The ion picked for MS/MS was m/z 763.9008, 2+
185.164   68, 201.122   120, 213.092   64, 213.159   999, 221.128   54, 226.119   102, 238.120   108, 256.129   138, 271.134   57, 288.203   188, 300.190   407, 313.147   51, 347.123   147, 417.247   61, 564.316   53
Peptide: VLSPAGTEAHFELR
Estimated confidence: 0.90
Competing matches: none close
Mods: none; Elemental formula: C68H107N19O21; Backbone bonds with an ion: 5 of 13; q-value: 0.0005; Protein: Ig-like domain-containing protein (A1BG, A0ABI8APP3); Organism: Felis catus
Labelled peaks: b(2) 213.159, b(3) 300.190, y(2) 288.203, internal SPA 256.129, internal LS 201.122, internal SPA-H2O 238.120, internal PAG 226.119, a(2) 185.164, y(3) 417.247, y(4) 564.316

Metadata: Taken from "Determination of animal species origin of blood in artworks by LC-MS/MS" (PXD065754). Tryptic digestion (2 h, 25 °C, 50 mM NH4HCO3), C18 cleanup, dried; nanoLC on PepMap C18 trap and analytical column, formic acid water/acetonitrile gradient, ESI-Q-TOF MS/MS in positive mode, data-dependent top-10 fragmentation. Recorded for this sample: extract: tryptic peptide digest. The proteins underwent trypsin digestion. Instrument used: timsTOF HT.